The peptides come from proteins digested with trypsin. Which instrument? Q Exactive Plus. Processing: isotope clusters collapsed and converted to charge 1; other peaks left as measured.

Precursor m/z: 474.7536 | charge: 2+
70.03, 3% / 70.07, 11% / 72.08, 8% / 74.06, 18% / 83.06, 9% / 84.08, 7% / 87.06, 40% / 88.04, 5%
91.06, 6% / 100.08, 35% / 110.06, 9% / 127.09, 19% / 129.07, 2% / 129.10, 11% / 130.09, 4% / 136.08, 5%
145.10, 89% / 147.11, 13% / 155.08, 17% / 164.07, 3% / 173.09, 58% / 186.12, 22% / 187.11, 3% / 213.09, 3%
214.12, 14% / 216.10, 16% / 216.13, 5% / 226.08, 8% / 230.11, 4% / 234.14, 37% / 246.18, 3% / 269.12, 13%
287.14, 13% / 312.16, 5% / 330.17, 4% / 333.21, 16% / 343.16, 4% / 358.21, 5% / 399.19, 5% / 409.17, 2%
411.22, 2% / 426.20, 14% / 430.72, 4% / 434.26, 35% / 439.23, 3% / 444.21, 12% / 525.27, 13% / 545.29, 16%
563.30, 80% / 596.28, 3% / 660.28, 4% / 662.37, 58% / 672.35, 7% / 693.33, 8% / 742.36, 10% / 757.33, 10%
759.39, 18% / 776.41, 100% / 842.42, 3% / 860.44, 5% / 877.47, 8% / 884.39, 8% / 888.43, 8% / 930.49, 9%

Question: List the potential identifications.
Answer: ATNVETVSK - very strong, 99%

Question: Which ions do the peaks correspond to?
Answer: {"y7": 776.41, "a2": 145.10, "y5": 563.30, "b2": 173.09, "y6": 662.37, "N immonium": 87.06, "y2": 234.14, "y4": 434.26, "internal-NV-28": 186.12, "y7-17": 759.39, "T immonium": 74.06, "b2-18": 155.08, "internal-TN": 216.10, "y3": 333.21, "y5-18": 545.29, "internal-NV": 214.12, "b3-18": 269.12, "b3": 287.14, "y1": 147.11, "internal-TNVE": 444.21, "y1-18": 129.10, "y8": 877.47, "V immonium": 72.08, "K-17 immonium": 84.08, "y8-17": 860.44, "y2-18": 216.13, "internal-VET-18": 312.16, "y1-17": 130.09, "y8-17^2": 430.72, "internal-NVE": 343.16, "internal-VET": 330.17, "y8^2": 439.23, "internal-VS": 187.11}

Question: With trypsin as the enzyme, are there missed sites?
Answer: It has none.